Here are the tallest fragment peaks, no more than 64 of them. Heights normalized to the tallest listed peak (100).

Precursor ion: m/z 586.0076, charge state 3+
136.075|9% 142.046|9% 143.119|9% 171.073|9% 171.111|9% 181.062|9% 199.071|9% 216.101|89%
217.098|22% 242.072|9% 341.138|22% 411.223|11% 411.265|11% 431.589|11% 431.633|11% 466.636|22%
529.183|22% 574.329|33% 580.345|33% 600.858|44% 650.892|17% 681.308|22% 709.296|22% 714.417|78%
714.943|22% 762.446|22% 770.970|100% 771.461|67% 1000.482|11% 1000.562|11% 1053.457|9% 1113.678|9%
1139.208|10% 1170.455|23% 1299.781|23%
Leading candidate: SQLQVSIVKNENLKR (prob. 0.90)
Molecular formula: C75H134N24O24 | Theoretical neutral mass: 1755.0003 Da | Precursor mass error: +0.4 ppm | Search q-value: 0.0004 | Neutral mass: 1755.001 Da | Order not fixed by the main ion series: S1-Q2, I7-R15
Assignments: b2-NH3 at 199.071, b2 at 216.101, y10(2+) at 600.858, y12(2+) at 714.417, y13-NH3(2+) at 762.446, y13(2+) at 770.970, y9 at 1113.678, y11 at 1299.781

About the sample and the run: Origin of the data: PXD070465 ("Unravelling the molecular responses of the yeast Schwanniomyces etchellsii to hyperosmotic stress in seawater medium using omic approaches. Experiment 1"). Sample conditions: organism: Schwanniomyces etchellsii; strain: CECT 11406; material: yeast cells. Protease used: trypsin. Analysis was carried out on TripleTOF 6600+.